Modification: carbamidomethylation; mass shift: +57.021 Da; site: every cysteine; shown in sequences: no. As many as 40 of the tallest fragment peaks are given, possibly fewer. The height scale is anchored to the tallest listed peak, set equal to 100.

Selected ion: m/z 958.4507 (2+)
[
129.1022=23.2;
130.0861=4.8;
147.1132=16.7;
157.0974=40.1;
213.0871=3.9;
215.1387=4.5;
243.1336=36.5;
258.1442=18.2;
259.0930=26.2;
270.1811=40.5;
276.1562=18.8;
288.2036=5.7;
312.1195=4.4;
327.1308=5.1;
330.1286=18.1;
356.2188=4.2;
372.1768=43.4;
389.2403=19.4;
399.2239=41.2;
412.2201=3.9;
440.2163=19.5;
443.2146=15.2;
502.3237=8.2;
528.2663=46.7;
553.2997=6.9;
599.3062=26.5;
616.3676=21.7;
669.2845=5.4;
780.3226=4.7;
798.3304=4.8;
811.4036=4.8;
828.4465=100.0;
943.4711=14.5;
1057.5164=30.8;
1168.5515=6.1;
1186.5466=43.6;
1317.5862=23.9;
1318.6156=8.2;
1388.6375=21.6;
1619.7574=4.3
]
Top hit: (carb)-ILEEAMENDPDNLIEK, probability 90%
Modified residues: carbamylation on the N-terminus; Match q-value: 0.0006; Measured neutral mass: 1914.887 Da; Stretches of unproven order: M6-E7, P10-D11
Annotated peaks: 828.4465 (y7), 528.2663 (b4), 372.1768 (int(LEE)), 399.2239 (b3), 270.1811 (b2), 157.0974 (b1), 243.1336 (int(LE)), 1057.5164 (y9), 599.3062 (b5), 259.0930 (int(EE)), 129.1022 (a1), 616.3676 (y5), 1388.6375 (y12), 440.2163 (int(PDNL)), 389.2403 (y3), 276.1562 (y2), 258.1442 (y2-H2O), 330.1286 (int(EEA)), 147.1132 (y1), 443.2146 (int(LEEA)), 943.4711 (y8), 502.3237 (y4), 553.2997 (int(PDNLI)), 1168.5515 (y10-H2O), 327.1308 (int(NDP)), 130.0861 (y1-NH3), 215.1387 (int(LE-CO)), 312.1195 (int(EEA-H2O)), 356.2188 (int(LIE)), 213.0871 (int(DP))

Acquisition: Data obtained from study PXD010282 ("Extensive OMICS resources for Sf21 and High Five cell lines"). Species listed for the study: Spodoptera frugiperda and Trichoplusia ni. Recorded for this sample: strain: High Five; material: cells; extract: tryptic peptides, high pH reversed-phase prefractionated; method: MaxQuant Andromeda peak list, HCD FTMS. The digesting enzyme was trypsin. Note that fragments of known charge are reported as if singly charged.